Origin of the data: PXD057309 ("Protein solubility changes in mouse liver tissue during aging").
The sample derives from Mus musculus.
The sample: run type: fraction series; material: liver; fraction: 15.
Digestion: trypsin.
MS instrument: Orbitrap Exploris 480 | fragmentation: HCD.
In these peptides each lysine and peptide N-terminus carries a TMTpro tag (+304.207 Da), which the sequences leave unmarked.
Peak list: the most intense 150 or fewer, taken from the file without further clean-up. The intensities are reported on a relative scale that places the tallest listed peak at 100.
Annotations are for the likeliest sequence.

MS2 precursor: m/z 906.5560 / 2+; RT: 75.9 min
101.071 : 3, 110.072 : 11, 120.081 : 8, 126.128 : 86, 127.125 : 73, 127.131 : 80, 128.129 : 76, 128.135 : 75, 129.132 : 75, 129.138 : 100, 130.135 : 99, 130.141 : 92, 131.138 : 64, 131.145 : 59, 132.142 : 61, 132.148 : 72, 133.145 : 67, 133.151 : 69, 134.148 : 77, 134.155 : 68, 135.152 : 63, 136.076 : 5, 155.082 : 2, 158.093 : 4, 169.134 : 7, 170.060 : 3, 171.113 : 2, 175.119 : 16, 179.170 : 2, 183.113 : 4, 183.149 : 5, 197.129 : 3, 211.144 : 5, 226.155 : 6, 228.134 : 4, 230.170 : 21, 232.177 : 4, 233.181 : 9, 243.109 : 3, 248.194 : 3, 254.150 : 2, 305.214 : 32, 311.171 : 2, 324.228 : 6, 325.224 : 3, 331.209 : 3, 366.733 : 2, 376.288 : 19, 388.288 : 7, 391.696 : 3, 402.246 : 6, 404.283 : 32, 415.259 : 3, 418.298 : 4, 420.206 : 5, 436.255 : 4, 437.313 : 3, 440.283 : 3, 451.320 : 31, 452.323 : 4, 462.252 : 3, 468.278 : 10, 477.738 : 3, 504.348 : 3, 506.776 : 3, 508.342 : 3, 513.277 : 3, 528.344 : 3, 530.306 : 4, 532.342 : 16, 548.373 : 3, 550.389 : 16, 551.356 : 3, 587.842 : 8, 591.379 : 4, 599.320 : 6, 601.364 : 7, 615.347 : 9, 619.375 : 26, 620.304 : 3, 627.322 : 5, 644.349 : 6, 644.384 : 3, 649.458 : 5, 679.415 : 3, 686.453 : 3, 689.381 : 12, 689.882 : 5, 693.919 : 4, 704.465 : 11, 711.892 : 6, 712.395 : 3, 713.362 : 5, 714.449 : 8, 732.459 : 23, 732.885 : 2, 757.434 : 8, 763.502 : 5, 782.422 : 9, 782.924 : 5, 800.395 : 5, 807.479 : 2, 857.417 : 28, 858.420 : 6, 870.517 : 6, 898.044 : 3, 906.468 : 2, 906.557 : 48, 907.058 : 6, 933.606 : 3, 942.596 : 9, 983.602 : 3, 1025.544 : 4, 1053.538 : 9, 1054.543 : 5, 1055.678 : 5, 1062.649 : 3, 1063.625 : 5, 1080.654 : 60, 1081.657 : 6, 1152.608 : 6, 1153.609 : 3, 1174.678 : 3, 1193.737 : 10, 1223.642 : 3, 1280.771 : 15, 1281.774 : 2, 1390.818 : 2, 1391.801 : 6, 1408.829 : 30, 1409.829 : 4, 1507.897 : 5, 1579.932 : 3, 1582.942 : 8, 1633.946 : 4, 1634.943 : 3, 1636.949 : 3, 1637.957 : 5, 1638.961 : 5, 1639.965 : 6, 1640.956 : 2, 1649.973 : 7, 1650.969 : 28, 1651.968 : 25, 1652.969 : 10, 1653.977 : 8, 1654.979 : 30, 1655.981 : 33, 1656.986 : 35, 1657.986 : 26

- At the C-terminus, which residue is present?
  That is arginine (R).

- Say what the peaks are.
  {"175.119": "y1 +R", "331.209": "y3 +GV", "402.246": "y4 +A", "530.306": "y5 +Q", "644.349": "y6 +N", "757.434": "y7 +L", "870.517": "y8 +L", "983.602": "y9 +L", "1080.654": "y10 +P", "1193.737": "y11 +L", "1280.771": "y12 +S", "1408.829": "y13 +Q", "404.283": "b1 +V", "532.342": "b2 +Q", "619.375": "b3 +S", "732.459": "b4 +L", "942.596": "b6 +PL", "1055.678": "b7 +L", "158.093": "y1-NH3", "513.277": "y5-NH3", "627.322": "y6-NH3", "1063.625": "y10-NH3", "1390.818": "y13-H2O", "1391.801": "y13-NH3", "601.364": "b3-H2O", "714.449": "b4-H2O", "376.288": "a1", "504.348": "a2", "591.379": "a3", "704.465": "a4", "898.044": "p-NH3++", "906.557": "p++", "183.149": "internal LP-CO", "211.144": "internal LP", "228.134": "internal LN", "243.109": "internal NQ", "324.228": "internal LPL", "437.313": "internal LPLL", "551.356": "internal PLLLN", "679.415": "internal PLLLNQ", "101.071": "imm Q", "305.214": "cleaved tag", "126.128": "reporter", "127.125": "reporter", "127.131": "reporter", "128.129": "reporter", "128.135": "reporter", "129.132": "reporter", "129.138": "reporter", "130.135": "reporter", "130.141": "reporter", "131.138": "reporter", "131.145": "reporter", "132.142": "reporter", "132.148": "reporter", "133.145": "reporter", "133.151": "reporter", "134.148": "reporter", "134.155": "reporter", "135.152": "reporter", "907.058": "p++ M+1", "1081.657": "y10 M+1", "1281.774": "y12 M+1", "1409.829": "y13 M+1"}

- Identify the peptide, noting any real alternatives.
  VQSLPLLLNQAGVR 0.99
Probably mixed in: YMNSGPVVAM[Oxidation]VWEGLNVVK, 3+, precursor 906.50. Ions: y1 451.320, y2 550.389, b2 599.320, y3 649.458, b3 713.362, y4 763.502, b4 800.395, b5 857.417, y6 933.606, b7 1053.538, y7 1062.649, b8 1152.608, b9 1223.642